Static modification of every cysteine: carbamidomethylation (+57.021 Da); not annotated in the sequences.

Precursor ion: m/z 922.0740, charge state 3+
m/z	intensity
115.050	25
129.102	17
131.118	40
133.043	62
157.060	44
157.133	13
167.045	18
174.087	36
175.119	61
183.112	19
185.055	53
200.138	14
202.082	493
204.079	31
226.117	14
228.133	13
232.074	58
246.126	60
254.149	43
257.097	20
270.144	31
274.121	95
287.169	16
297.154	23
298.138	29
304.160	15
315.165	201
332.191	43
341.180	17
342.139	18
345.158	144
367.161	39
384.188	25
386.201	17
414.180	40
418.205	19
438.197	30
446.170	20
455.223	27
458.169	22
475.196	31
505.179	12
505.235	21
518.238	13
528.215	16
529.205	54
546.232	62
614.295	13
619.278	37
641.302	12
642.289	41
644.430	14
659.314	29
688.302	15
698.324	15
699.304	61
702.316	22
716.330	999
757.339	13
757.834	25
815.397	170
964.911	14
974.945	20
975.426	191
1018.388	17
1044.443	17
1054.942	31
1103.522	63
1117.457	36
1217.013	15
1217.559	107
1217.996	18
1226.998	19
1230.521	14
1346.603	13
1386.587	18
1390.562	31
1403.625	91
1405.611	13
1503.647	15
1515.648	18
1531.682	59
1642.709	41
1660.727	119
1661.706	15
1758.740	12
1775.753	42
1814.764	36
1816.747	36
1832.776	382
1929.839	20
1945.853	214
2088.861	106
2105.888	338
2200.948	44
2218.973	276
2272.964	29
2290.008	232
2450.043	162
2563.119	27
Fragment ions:
175.119  y1 +R
304.160  y2 +E
418.205  y3 +N
505.235  y4 +S
619.278  y5 +N
716.330  y6 +P
815.397  y7 +V
975.426  y8 +C
1103.522  y9 +K
1217.559  y10 +N
1346.603  y11 +E
1403.625  y12 +G
702.316  y12^2
1531.682  y13 +Q
1660.727  y14 +E
1775.753  y15 +D
1832.776  y16 +G
1945.853  y17 +I
2105.888  y18 +C
2218.973  y19 +L
2290.008  y20 +A
2450.043  y21 +C
2563.119  y22 +L
202.082  b2 +SN
315.165  b3 +L
475.196  b4 +C
546.232  b5 +A
659.314  b6 +L
698.324  y6-H2O
699.304  y6-NH3
757.339  y13-H2O^2
757.834  y13-NH3^2
1642.709  y14-H2O
1758.740  y15-NH3
1814.764  y16-H2O
964.911  y17-NH3^2
2088.861  y18-NH3
1044.443  y18-H2O^2
2200.948  y19-H2O
2272.964  y20-NH3
1217.013  y21-NH3^2
185.055  b2-NH3
297.154  b3-H2O
298.138  b3-NH3
458.169  b4-NH3
529.205  b5-NH3
641.302  b6-H2O
642.289  b6-NH3
174.087  a2
287.169  a3
518.238  a5
200.138  int(NL-CO)
204.079  int(CA-CO)
228.133  int(NL)
232.074  int(CA)
246.126  int(LC-CO)
274.121  int(LC)
345.158  int(LCA)
446.170  int(CIGD)
133.043  C(cam) immonium
Candidate peptides:
1. SNLCALCIGDEQGENKCVPNSNER | 99%
Theoretical neutral mass: 2763.2011 Da; Precursor error: -0.3 ppm; Share of listed intensity explained: 86%; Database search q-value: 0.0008; Protein: Lactotransferrin (LTF, P02788); Order taken from the database: S1-N2

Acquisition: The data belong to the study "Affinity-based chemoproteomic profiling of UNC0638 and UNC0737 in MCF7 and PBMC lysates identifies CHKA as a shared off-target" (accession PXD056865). Origin (species): Homo sapiens. Conditions of this sample: strain: peripheral blood mononuclear cells; material: whole cell lysate; extract: affinity pull-down on immobilised UNC0965 (biotinylated UNC0638). The peptides result from digestion with trypsin. Measurements were performed with Q Exactive as the instrument. Where isotope peaks gave a fragment's charge, it was converted to its singly charged m/z.